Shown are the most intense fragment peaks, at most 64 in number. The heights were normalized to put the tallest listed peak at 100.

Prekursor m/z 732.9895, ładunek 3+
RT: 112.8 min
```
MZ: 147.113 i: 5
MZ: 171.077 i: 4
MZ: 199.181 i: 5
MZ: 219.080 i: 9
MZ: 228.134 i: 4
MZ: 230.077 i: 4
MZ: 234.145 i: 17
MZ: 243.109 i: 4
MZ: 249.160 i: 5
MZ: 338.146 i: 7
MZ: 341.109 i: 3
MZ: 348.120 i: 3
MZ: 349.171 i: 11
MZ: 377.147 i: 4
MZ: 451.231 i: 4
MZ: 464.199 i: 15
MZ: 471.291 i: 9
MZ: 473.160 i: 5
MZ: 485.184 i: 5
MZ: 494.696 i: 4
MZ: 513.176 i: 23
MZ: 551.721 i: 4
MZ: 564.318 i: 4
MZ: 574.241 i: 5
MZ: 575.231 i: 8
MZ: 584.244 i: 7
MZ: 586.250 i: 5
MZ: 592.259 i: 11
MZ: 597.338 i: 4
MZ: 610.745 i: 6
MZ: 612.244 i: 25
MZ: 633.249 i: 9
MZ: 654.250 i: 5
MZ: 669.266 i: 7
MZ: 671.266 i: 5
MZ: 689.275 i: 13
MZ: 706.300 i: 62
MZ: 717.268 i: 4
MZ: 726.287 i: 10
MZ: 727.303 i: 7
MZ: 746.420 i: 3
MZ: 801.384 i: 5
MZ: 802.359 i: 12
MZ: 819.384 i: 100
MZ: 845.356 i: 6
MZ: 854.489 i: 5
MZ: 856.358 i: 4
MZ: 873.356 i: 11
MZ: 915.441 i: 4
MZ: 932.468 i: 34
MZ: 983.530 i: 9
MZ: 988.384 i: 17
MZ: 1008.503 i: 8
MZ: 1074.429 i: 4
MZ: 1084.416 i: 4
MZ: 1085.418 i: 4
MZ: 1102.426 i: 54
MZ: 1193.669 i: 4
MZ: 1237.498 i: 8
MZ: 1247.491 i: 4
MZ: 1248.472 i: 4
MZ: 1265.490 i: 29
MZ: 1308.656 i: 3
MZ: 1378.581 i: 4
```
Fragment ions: 147.113: y1 | 234.145: y2 | 349.171: y3 | 464.199: y4 | 592.259: y5 | 706.300: y6 | 819.384: y7 | 932.468: y8 | 1265.490: b11 | 633.249: b11^2 | 1378.581: b12 | 574.241: y5-H2O | 575.231: y5-NH3 | 689.275: y6-NH3 | 802.359: y7-NH3 | 915.441: y8-NH3 | 1248.472: b11-NH3 | 1237.498: a11 | 228.134: internal-LN | 230.077: internal-DN | 243.109: internal-NQ | 377.147: internal-FDN | 473.160: internal-NQDD
Call: DM[Oxidation]EHVGGFDNFILNQDDSK
How sure: 0.90
Modified residues: oxidation on M2 | Elemental formula: C93H137N25O35S | Precursor mass error: +1.7 ppm | Explained intensity: 54% | Protein: Large ribosomal subunit protein bL28 (rpmB, A0A1Z3NAV2) | Species: Bdellovibrio bacteriovorus | Measured neutral mass: 2195.947 Da

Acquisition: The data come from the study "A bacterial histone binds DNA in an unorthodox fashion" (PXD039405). The protein sample was treated with trypsin for digestion. Fragmentation: HCD.